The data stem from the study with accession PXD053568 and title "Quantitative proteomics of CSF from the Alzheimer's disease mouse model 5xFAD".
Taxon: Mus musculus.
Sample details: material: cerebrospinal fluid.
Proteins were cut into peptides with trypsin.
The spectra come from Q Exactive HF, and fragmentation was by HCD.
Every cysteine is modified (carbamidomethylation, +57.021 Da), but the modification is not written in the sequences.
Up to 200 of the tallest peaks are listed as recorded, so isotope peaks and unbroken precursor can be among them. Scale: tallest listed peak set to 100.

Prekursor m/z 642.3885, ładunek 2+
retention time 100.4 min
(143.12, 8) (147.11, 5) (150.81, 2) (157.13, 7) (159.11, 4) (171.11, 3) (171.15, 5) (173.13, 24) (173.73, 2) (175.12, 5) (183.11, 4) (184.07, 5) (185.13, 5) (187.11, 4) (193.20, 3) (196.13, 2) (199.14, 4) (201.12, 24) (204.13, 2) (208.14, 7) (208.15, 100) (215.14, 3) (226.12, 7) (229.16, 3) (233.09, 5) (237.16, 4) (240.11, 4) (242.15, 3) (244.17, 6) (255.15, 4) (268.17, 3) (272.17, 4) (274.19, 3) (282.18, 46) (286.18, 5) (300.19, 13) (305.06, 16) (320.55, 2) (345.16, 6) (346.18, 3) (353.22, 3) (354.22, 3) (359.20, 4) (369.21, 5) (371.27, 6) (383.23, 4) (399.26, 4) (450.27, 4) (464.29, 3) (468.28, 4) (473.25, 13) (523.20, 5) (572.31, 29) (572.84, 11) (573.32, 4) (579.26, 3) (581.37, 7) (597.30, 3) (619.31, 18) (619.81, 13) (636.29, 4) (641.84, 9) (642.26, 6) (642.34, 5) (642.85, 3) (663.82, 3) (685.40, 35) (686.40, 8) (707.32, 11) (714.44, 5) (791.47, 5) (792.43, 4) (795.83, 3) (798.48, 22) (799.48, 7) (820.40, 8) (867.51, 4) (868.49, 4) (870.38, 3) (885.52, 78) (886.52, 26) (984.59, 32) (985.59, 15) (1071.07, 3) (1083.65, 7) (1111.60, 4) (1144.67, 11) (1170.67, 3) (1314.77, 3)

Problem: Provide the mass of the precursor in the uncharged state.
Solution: Using (m/z − 1.00728) × 2, the mass is 1282.762 Da.

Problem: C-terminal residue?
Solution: Arginine (R)

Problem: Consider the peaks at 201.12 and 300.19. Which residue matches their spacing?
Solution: Observed difference: 99.07. Matching residue: valine (V). Residue mass: 99.07.

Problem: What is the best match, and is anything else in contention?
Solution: LSVVSLLVNSPR (prob. 99%)

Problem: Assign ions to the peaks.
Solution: 175.12 y1, 272.17 y2, 359.20 y3, 473.25 y4, 572.31 y5, 685.40 y6, 798.48 y7, 885.52 y8, 984.59 y9, 1083.65 y10, 1170.67 y11, 201.12 b2, 300.19 b3, 399.26 b4, 255.15 y2-NH3, 867.51 y8-H2O, 868.49 y8-NH3, 183.11 b2-H2O, 282.18 b3-H2O, 468.28 b5-H2O, 581.37 b6-H2O, 173.13 a2, 371.27 a4, 159.11 internal SV-CO, 171.15 internal VV-CO, 187.11 internal SV, 199.14 internal VV, 268.17 internal SVV-H2O, 286.18 internal SVV, 573.32 y5 iso1, 686.40 y6 iso1, 799.48 y7 iso1, 886.52 y8 iso1, 985.59 y9 iso1

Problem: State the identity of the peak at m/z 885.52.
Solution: The ion y8 accounts for m/z 885.52: the last 8 residues (SLLVNSPR), charge 1+.

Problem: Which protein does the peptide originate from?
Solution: Alpha-mannosidase 2x (Man2a2, Q8BRK9), residues 661 to 672 (shared; other genes: 1).

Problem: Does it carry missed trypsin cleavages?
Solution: It has none.